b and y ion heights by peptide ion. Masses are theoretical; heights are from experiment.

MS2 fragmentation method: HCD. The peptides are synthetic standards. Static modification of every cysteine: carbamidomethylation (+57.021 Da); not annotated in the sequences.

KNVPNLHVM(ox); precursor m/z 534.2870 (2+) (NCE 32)
[726.36, 100] "y6"
[342.21, 27] "b3"
[939.47, 22] "y8"
[825.43, 21] "y7"
[166.05, 19] "y1"
[402.23, 18] "b7^2"
[402.18, 17] "y3"
[265.12, 17] "y2"
[803.45, 13] "b7"
[666.39, 11] "b6"
[243.15, 9] "b2"
[451.76, 7] "b8^2"
[515.26, 5] "y4"
[902.52, 5] "b8"
[629.31, 4] "y5"
[363.68, 3] "y6^2"
[553.31, 1] "b5"

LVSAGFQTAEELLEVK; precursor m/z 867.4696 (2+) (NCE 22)
[761.39, 100] "y14^2"
[859.48, 75] "y7"
[1031.56, 49] "y9"
[1159.62, 36] "y10"
[213.16, 34] "b2"
[375.22, 30] "y3"
[1363.71, 27] "y12"
[300.19, 25] "b3"
[930.51, 22] "y8"
[1521.78, 21] "y14"
[147.11, 21] "y1"
[1306.69, 19] "y11"
[371.23, 17] "b4"
[246.18, 17] "y2"
[488.31, 16] "y4"
[575.32, 15] "b6"
[717.88, 13] "y13^2"
[810.93, 11] "y15^2"
[703.38, 11] "b7"
[1359.72, 11] "b13"
[1434.75, 9] "y13"
[601.39, 8] "y5"
[428.25, 8] "b5"
[730.43, 7] "y6"
[804.43, 7] "b8"
[653.85, 6] "y11^2"

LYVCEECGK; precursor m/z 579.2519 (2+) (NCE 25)
[277.15, 100] "b2"
[881.35, 54] "y7"
[782.28, 49] "y6"
[622.25, 18] "y5"
[441.18, 14] "y7^2"
[376.22, 12] "b3"
[364.16, 10] "y3"
[493.21, 9] "y4"
[204.13, 5] "y2"
[391.64, 4] "y6^2"
[522.71, 3] "y8^2"
[147.11, 3] "y1"
[1044.41, 3] "y8"
[536.25, 1] "b4"

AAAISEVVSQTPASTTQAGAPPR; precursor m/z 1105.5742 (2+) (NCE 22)
[369.22, 100] "y3"
[1153.60, 95] "y12"
[1154.61, 56] "b12"
[1057.55, 46] "b11"
[1254.64, 45] "y13"
[1469.73, 37] "y15"
[741.41, 35] "b8"
[642.35, 30] "b7"
[956.50, 16] "b10"
[497.28, 15] "y5"
[1568.80, 14] "y16"
[1382.70, 13] "y14"
[1841.92, 10] "b20"
[985.51, 10] "y10"
[543.28, 9] "b6"
[797.43, 9] "y8"
[568.32, 9] "y6"
[828.45, 8] "b9"
[696.38, 7] "y7"
[175.12, 7] "y1"
[440.26, 4] "y4"
[1667.87, 3] "y17"
[414.23, 3] "b5"
[327.20, 3] "b4"
[1225.64, 3] "b13"
[1713.87, 2] "b18"
[1056.54, 2] "y11"
[942.48, 2] "y19^2"
[1796.91, 2] "y18"
[272.17, 2] "y2"
[1642.83, 2] "b17"

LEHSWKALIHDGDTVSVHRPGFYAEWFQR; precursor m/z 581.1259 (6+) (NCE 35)
[450.25, 100] "y3"
[636.33, 68] "y4"
[303.18, 40] "y2"
[175.12, 35] "y1"
[765.37, 29] "y5"
[380.19, 21] "b3"
[802.40, 14] "b14^2"
[828.42, 13] "b22^3"
[751.87, 13] "b13^2"
[836.40, 12] "y6"
[243.13, 10] "b2"
[852.44, 10] "b7"
[781.40, 10] "b6"
[608.34, 8] "b10^2"
[779.40, 8] "b21^3"
[467.22, 7] "b4"
[694.36, 7] "b12^2"
[225.63, 6] "y3^2"
[797.39, 6] "y12^2"
[890.44, 5] "y14^2"
[1078.60, 5] "b9"
[965.52, 5] "b8"
[882.78, 4] "b23^3"
[665.85, 4] "b11^2"
[391.20, 4] "b6^2"
[728.04, 4] "b19^3"
[318.67, 4] "y4^2"
[895.45, 4] "b16^2"
[535.27, 4] "b14^3"
[851.93, 3] "b15^2"
[906.46, 3] "b24^3"
[426.72, 3] "b7^2"
[483.26, 2] "b8^2"
[501.58, 2] "b13^3"
[444.23, 2] "b11^3"
[728.86, 2] "y11^2"
[597.30, 2] "b16^3"

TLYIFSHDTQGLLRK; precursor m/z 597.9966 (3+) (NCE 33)
[651.35, 100] "y11^2"
[215.14, 95] "b2"
[789.43, 91] "y13^2"
[534.30, 65] "y9^2"
[577.82, 61] "y10^2"
[707.89, 48] "y12^2"
[930.54, 38] "y8"
[815.51, 31] "y7"
[147.11, 30] "y1"
[586.40, 25] "y5"
[1154.63, 21] "y10"
[378.20, 14] "b3"
[303.21, 12] "y2"
[714.46, 10] "y6"

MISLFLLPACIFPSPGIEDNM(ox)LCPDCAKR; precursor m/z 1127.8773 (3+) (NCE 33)
[1282.57, 100] "y22^2"
[746.36, 79] "y6"
[534.28, 63] "y4"
[175.12, 48] "y1"
[245.13, 46] "b2"
[332.16, 41] "b3"
[592.32, 39] "b5"
[374.25, 37] "y3"
[988.44, 36] "y17^2"
[705.40, 35] "b6"
[896.39, 33] "y15^2"
[1061.97, 29] "y18^2"
[906.39, 28] "y7"
[445.25, 20] "b4"
[1019.48, 19] "y8"
[1339.12, 17] "y23^2"
[1280.55, 17] "y10"
[1975.87, 16] "y17"
[1791.78, 14] "y15"
[1166.51, 13] "y9"
[1395.66, 10] "y24^2"
[303.21, 8] "y2"

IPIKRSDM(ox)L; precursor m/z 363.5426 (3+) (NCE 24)
[488.27, 100] "y8^2"
[479.26, 12] "b8^2"
[765.39, 6] "y6"
[439.74, 4] "y7^2"
[211.14, 3] "b2"
[132.10, 3] "y1"
[878.48, 3] "y7"
[405.75, 3] "b7^2"
[279.14, 2] "y2"
[637.30, 1] "y5"
[383.20, 1] "y6^2"